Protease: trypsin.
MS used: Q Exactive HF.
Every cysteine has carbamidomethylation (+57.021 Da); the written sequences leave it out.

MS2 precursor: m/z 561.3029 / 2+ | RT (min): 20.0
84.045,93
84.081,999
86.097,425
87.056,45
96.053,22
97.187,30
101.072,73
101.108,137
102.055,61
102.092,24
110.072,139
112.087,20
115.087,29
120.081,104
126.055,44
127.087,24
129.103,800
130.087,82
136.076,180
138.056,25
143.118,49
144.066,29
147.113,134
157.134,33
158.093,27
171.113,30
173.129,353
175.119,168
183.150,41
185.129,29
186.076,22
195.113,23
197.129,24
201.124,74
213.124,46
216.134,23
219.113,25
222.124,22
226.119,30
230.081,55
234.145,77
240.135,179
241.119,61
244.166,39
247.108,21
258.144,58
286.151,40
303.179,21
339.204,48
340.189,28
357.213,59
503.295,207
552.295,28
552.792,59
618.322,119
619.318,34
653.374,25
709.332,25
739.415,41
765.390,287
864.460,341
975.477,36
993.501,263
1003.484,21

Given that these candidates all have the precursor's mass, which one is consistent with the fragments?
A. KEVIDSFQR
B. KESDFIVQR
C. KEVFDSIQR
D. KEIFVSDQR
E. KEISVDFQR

C fits best. The number of matched b and y ions is 7 for A, 5 for B, 9 for C, 5 for D and 5 for E.

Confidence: 99%
Fragment matches: imm(E-H2O) 84.045 | imm(K-NH3) 84.081 | imm(L/I) 86.097 | imm(Q) 101.072 | a1 101.108 | imm(E) 102.055 | imm(R-NH3) 112.087 | imm(F) 120.081 | y1-NH3 158.093 | int(SI-CO) 173.129 | y1 175.119 | int(SI) 201.124 | b2-H2O 240.135 | b2-NH3 241.119 | b2 258.144 | y2-NH3 286.151 | y2 303.179 | b3-H2O 339.204 | b3-NH3 340.189 | b3 357.213 | y4 503.295 | parent-H2O++ 552.295 | parent-NH3++ 552.792 | y5 618.322 | y6 765.390 | y7 864.460 | y8 993.501